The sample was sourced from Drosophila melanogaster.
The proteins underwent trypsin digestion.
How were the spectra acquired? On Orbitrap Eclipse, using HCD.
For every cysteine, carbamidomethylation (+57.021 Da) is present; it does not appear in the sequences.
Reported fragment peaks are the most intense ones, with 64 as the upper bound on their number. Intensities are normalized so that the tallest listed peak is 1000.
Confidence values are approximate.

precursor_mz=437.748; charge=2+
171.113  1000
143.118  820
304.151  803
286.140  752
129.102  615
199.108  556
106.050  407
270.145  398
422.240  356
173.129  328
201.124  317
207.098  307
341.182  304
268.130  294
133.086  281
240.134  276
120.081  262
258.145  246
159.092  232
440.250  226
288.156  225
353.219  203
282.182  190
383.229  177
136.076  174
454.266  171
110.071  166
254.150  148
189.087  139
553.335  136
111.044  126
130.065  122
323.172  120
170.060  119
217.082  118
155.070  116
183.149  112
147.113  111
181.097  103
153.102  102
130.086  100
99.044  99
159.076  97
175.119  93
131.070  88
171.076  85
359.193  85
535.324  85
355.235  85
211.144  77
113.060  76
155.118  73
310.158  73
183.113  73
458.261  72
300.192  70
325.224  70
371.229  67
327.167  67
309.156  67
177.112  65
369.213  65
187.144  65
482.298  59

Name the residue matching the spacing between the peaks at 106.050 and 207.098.
Subtraction gives 101.048, which matches the residue mass of threonine (T) (101.048).

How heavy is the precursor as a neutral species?
Applying (m/z − 1.00728) × 2 yields 873.481 Da.

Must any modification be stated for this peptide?
No reportable modification.

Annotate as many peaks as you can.
106.050  y1
207.098  y2
304.151  y3
171.113  b2
258.145  b3
371.229  b4
458.261  b5
189.087  y2-H2O
286.140  y3-H2O
153.102  b2-H2O
240.134  b3-H2O
353.219  b4-H2O
440.250  b5-H2O
553.335  b6-H2O
143.118  a2
159.076  int(AS)
173.129  int(SI-CO)
181.097  int(PT-H2O)
183.113  int(SI-H2O)
183.149  int(LP-CO)
199.108  int(PT)
201.124  int(SI)
211.144  int(LP)
270.145  int(SIS-H2O)
288.156  int(SIS)
359.193  int(ASIS)

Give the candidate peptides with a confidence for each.
VASISLPTS (prob. 99%)

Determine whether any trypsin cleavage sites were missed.
None.

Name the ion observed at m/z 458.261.
The identity of the m/z 458.261 peak is b5: the first 5 residues (VASIS), charge 1+.